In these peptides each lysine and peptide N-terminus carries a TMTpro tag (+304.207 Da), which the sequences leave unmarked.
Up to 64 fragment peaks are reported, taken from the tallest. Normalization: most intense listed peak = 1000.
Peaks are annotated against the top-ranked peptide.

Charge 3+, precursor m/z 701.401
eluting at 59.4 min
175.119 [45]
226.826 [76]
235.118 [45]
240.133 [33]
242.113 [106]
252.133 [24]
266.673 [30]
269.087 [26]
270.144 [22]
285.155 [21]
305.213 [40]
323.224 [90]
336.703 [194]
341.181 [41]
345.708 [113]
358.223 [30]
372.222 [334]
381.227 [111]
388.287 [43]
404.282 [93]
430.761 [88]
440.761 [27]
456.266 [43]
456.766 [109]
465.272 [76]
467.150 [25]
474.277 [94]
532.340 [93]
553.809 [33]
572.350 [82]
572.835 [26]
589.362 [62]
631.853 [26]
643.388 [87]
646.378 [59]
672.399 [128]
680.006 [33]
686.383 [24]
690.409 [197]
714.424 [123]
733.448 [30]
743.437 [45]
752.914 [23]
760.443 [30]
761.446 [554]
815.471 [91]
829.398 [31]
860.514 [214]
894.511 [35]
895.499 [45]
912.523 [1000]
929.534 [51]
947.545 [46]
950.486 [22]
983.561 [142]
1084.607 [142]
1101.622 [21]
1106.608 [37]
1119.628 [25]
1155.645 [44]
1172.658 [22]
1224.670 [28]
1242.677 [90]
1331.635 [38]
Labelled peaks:
* 175.12 = y1
* 572.35 = y5
* 643.39 = y6
* 714.42 = y7
* 815.47 = y8
* 912.52 = y9
* 456.77 = y9^2
* 983.56 = y10
* 1084.61 = y11
* 1155.65 = y12
* 1242.68 = y13
* 404.28 = b1
* 532.34 = b2
* 589.36 = b3
* 690.41 = b4
* 761.45 = b5
* 860.51 = b6
* 947.55 = b7
* 1119.63 = b9
* 894.51 = y9-18
* 895.50 = y9-17
* 1224.67 = y13-18
* 672.40 = b4-18
* 743.44 = b5-18
* 929.53 = b7-18
* 1101.62 = b9-18
* 1172.66 = b10-18
* 733.45 = a5
* 252.13 = internal TAP-18
* 270.14 = internal TAP
* 285.16 = internal GQV
* 341.18 = internal ATAP
* 305.21 = intact tag
Top candidate: VQGTAVSATAPTAAGQVLR, 0.99
Chemical formula: C84[13C]7H157N25[15N]2O29 | Theoretical neutral mass: 2101.1816 Da | Cleavages seen: 15 of 18 | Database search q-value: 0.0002 | From protein: Cell wall surface anchor family protein (Bd2582, Q6MK32)

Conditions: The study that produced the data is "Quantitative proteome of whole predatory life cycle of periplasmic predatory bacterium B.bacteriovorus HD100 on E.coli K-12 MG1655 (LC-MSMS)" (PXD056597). Sample: Bdellovibrio bacteriovorus HD100. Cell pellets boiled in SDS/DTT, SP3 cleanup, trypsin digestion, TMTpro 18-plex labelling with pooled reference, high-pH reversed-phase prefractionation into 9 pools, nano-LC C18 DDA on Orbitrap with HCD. Recorded for this sample: strain: HD100 and K-12 MG1655; material: cell pellet; genotype: wild type; medium: Ca/HEPES buffer. Proteins were digested with trypsin. The data come from Orbitrap Fusion Lumos.